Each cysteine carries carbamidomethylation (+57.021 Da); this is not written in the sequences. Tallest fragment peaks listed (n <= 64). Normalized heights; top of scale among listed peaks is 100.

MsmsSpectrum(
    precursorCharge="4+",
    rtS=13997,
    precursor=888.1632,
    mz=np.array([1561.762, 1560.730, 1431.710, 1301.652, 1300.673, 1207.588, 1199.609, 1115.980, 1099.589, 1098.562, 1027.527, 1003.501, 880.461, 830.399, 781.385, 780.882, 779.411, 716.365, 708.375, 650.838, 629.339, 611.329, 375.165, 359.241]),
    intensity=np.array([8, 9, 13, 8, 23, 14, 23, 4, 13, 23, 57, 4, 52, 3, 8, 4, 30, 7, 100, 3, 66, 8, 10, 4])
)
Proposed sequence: KNSLWPYNFGLSCCYVEMTTAFTAPHDIAR
Conf.: very strong, 99%
Alternative assignments: none
Mods: only the fixed ones
Chemical formula: C159H233N41O46S3
Precursor mass error: -2.2 ppm
Share of listed intensity explained: 92%
Bonds covered: 15 of 29
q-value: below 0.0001
Protein: NADH-quinone oxidoreductase subunit B (nuoB, Q88FH6)
Protein positions: 56-85
Residues whose order the peaks leave open: K1-W5, P6-N8, F9-G10, L11-Y15, H26-D27, I28-R30
Ions assigned: y3 +IAR at 359.24; y5 +HD at 611.33; y6 +P at 708.38; y7 +A at 779.41; y8 +T at 880.46; y9 +F at 1027.53; y10 +A at 1098.56; y11 +T at 1199.61; y12 +T at 1300.67; y12 2+ at 650.84; y13 +M at 1431.71; y13 2+ at 716.37; y14 +E at 1560.73; y14 2+ at 780.88; y15 2+ +V at 830.40; b5 at 629.34; b8 +PYN at 1003.50; b10 +FG at 1207.59; internal PYN at 375.17

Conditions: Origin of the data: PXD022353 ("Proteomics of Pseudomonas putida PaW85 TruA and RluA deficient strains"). Species of origin: Pseudomonas putida KT2440. Cells grown in M9 glucose + casamino acids to mid-log (OD580 ~1.0); whole-cell proteome trypsin digested; label-free LC-MS/MS on Agilent 1200 nanoLC with LTQ Orbitrap XL; MaxQuant/Perseus quantification. Experimental condition: strain: PaW85 (KT2440 isogenic); material: whole cells; genotype: truA deletion; medium: M9 glucose + casamino acids; time: mid-log phase. Enzyme used for proteolysis: trypsin. Source instrument: LTQ Orbitrap XL.